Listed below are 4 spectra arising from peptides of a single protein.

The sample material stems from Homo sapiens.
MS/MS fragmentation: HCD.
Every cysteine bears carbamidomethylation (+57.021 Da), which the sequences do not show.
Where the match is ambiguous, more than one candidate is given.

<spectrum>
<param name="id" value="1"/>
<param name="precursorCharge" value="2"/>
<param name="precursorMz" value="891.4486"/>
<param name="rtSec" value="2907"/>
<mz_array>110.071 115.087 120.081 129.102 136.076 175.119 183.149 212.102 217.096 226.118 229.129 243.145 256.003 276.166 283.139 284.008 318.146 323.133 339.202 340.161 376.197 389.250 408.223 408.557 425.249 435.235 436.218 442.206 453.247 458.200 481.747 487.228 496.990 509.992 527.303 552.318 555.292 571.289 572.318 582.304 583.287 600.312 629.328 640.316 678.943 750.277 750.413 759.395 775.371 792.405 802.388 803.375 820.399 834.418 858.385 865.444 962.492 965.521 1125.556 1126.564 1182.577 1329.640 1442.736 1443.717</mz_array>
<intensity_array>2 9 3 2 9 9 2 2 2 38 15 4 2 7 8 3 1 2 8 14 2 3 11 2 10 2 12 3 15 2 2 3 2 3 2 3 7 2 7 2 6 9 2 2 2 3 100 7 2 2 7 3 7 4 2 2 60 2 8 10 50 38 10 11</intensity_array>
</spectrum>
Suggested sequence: GGPQLFGYPDPTYLTR (99%)
Ion assignments: [(120.081, "Imm-F"), (136.076, "Imm-Y"), (175.119, "y1"), (212.102, "b3"), (226.118, "PQ internal"), (276.166, "y2"), (283.139, "GPQ internal"), (318.146, "GYP internal"), (323.133, "b4-NH3"), (339.202, "PQL internal"), (340.161, "b4"), (389.250, "y3"), (425.249, "a5"), (435.235, "b5-H2O"), (436.218, "b5-NH3"), (453.247, "b5"), (481.747, "y8++"), (552.318, "y4"), (572.318, "a6"), (582.304, "b6-H2O"), (583.287, "b6-NH3"), (600.312, "b6"), (750.413, "y6"), (792.405, "a8"), (802.388, "b8-H2O"), (803.375, "b8-NH3"), (820.399, "b8"), (834.418, "y14++"), (865.444, "y7"), (962.492, "y8"), (1125.556, "y9"), (1126.564, "y9 M+1"), (1182.577, "y10"), (1329.640, "y11"), (1442.736, "y12")]

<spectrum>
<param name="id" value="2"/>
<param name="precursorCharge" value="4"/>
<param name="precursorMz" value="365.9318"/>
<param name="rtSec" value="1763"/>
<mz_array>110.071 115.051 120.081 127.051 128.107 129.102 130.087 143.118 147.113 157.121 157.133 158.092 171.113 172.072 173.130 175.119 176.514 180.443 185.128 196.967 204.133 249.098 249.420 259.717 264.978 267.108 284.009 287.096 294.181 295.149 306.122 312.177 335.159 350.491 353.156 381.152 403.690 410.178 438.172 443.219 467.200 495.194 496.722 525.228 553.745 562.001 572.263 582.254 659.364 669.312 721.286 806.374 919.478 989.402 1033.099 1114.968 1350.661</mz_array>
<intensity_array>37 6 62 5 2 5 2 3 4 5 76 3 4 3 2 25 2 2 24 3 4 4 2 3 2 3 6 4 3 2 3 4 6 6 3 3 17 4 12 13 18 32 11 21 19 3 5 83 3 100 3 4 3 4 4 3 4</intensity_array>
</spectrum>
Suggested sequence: LALGGGGEHPEMHR (99%)
Ion assignments: [(110.071, "Imm-H"), (115.051, "GG internal"), (143.118, "LG-CO internal"), (157.133, "a2"), (158.092, "y1-NH3"), (171.113, "LG internal"), (172.072, "GGG internal"), (175.119, "y1"), (185.128, "b2"), (249.098, "EH-H2O internal"), (267.108, "EH internal"), (295.149, "y2-NH3"), (312.177, "y2"), (335.159, "y5++"), (350.491, "y9+++"), (381.152, "GGEH internal"), (403.690, "y6++"), (443.219, "y3"), (496.722, "y8++"), (525.228, "y9++"), (553.745, "y10++"), (572.263, "y4"), (582.254, "y11++"), (669.312, "y5"), (806.374, "y6")]

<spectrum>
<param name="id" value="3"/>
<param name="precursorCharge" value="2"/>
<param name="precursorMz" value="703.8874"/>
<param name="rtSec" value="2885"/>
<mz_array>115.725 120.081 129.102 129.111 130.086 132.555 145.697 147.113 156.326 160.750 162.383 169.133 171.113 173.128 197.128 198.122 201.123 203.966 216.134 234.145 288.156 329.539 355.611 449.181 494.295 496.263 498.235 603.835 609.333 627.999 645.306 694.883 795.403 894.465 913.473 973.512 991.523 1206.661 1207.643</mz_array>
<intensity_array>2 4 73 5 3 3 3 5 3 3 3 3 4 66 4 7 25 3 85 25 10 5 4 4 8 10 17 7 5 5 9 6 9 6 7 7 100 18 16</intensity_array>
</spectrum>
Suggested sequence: TVSKPVWDFLSK (99%)
Ion assignments: [(120.081, "Imm-F"), (129.102, "y1-H2O"), (130.086, "y1-NH3"), (147.113, "y1"), (169.133, "PV-CO internal"), (173.128, "a2"), (197.128, "PV internal"), (201.123, "b2"), (216.134, "y2-H2O"), (234.145, "y2"), (288.156, "b3"), (449.181, "WDF internal"), (494.295, "y4"), (496.263, "y8++"), (498.235, "PVWD internal"), (603.835, "y10++"), (609.333, "y5"), (645.306, "PVWDF internal"), (694.883, "precursor-H2O++"), (795.403, "y6"), (894.465, "y7"), (913.473, "b8"), (973.512, "y8-H2O"), (991.523, "y8"), (1206.661, "y10")]

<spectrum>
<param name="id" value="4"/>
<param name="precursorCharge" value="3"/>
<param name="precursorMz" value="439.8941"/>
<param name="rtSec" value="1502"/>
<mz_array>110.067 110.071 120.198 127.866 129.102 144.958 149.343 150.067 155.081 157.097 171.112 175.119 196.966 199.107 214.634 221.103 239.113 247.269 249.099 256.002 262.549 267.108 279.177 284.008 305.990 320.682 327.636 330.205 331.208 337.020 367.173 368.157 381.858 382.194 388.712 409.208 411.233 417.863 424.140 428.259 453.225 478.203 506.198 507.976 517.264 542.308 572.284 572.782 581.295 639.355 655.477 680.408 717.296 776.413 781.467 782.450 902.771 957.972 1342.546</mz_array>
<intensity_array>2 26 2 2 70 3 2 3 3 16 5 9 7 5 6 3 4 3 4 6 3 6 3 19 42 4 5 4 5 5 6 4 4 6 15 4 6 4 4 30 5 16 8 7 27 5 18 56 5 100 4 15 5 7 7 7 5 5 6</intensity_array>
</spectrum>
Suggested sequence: GVQGAEHPNPGVR (99%)
Ion assignments: [(110.071, "Imm-H"), (129.102, "a2"), (155.081, "PG internal"), (157.097, "b2"), (175.119, "y1"), (214.634, "y4++"), (239.113, "EH-CO internal"), (249.099, "EH-H2O internal"), (267.108, "EH internal"), (331.208, "y3"), (388.712, "y7++"), (411.233, "y4-NH3"), (428.259, "y4"), (453.225, "y8++"), (478.203, "EHPN internal"), (517.264, "y10++"), (542.308, "y5"), (572.284, "b12++"), (572.782, "y11-NH3++"), (581.295, "y11++"), (639.355, "y6"), (776.413, "y7")]

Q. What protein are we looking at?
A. Probable E3 ubiquitin-protein ligase DTX3 (DTX3, Q8N9I9).

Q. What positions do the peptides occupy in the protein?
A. TVSKPVWDFLSK (20-31), LALGGGGEHPEMHR (106-119), GVQGAEHPNPGVR (247-259), GGPQLFGYPDPTYLTR (319-334).

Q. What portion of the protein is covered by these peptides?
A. They cover 55 of 347 residues (16%).